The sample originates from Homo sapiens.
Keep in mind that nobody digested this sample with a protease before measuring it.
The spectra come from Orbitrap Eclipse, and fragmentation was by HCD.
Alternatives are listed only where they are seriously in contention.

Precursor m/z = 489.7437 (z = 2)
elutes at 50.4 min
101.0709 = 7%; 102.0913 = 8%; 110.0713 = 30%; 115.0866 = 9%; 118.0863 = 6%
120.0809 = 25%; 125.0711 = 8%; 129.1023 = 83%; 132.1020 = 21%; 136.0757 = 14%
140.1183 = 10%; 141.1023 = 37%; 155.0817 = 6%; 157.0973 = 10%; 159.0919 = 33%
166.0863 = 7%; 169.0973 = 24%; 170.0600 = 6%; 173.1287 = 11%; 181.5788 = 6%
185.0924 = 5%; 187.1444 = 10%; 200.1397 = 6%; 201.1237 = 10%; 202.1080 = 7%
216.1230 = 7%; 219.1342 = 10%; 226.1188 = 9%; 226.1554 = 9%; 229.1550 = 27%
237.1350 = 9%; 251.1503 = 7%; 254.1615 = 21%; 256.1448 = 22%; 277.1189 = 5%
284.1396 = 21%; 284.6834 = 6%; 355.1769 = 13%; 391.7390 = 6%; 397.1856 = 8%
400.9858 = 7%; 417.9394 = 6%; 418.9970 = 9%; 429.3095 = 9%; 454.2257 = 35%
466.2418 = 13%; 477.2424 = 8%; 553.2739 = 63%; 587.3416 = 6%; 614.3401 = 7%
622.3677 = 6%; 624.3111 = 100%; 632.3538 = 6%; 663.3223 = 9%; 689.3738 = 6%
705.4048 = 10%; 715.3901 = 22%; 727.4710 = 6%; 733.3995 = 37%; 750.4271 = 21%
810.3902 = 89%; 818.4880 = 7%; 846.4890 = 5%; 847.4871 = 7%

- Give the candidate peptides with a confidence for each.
  APWASGSRF
ID confidence: confident

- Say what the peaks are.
  m/z 120.0809: Imm-F
m/z 141.1023: a2
m/z 159.0919: Imm-W
m/z 166.0863: y1
m/z 169.0973: b2
m/z 256.1448: int. PW-CO
m/z 284.1396: int. PW
m/z 355.1769: b3
m/z 397.1856: y7-NH3++
m/z 454.2257: y8++
m/z 466.2418: y4
m/z 553.2739: y5
m/z 624.3111: y6
m/z 810.3902: y7

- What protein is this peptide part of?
  Beta-1,3-N-acetylglucosaminyltransferase manic fringe (MFNG, O00587), residues 212 to 220.